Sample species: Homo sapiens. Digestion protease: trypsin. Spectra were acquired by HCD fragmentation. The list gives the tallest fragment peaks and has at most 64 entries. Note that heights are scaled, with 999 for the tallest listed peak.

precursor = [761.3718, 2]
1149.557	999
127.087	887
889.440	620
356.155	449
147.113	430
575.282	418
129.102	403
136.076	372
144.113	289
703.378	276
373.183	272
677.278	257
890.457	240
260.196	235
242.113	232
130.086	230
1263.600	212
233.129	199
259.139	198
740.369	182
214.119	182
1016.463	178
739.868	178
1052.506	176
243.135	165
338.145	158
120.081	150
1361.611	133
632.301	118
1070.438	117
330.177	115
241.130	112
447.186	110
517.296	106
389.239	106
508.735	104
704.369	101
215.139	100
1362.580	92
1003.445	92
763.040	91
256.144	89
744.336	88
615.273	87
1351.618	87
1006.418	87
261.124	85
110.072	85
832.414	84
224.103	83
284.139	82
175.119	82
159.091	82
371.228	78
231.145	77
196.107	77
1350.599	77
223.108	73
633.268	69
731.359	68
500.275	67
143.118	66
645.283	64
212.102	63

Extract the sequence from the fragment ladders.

Precursor at m/z 761.3718 and 2+, hence neutral mass 1520.729 Da.

y ions, from the C-terminus, starting at water plus a proton (19.018):
y1 147.113: +128.095 = K
y2 260.196: +113.083 = L/I
y3 389.239: +129.043 = E
y4 517.296: +128.057 = Q
y5 703.378: +186.082 = W
y6 832.414: +129.036 = E
y7 889.440: +57.026 = G
y8 1052.506: +163.066 = Y
y9 1149.557: +97.051 = P
y10 1263.600: +114.043 = N
From the final y ion to the whole peptide (MH+): 258.14 = a gap that this step does not resolve

Series: b; read from: N-terminus; start: a proton (1.007):
b(n) 259.139: +258.132 = a gap that this step does not resolve
b(n) 373.183: +114.044 = N

So far the sequence reads <258.132>NPYGEWQELK, with masses in place of the unread parts. L stands for leucine or isoleucine, which have the same mass.

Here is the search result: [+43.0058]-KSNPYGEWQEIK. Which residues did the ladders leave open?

[+43.0058]-KS weighs 258.133, for the gap of 258.132.
Its calculated mass is 1520.726 Da, and the precursor gives 1520.729.

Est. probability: 98%
Ions assigned:
- 129.102: y1-H2O
- 130.086: y1-NH3
- 136.076: Y immonium
- 144.113: a1
- 147.113: y1
- 159.091: W immonium
- 212.102: NP internal
- 215.139: EI-CO internal
- 231.145: a2
- 233.129: PY-CO internal
- 241.130: b2-H2O
- 242.113: b2-NH3
- 243.135: EI internal
- 259.139: b2
- 260.196: y2
- 261.124: PY internal
- 356.155: b3-NH3
- 371.228: y3-H2O
- 373.183: b3
- 389.239: y3
- 447.186: PYGE internal
- 500.275: y4-NH3
- 517.296: y4
- 575.282: y9++
- 632.301: y10++
- 633.268: PYGEW internal
- 703.378: y5
- 832.414: y6
- 889.440: y7
- 1052.506: y8
- 1149.557: y9
- 1263.600: y10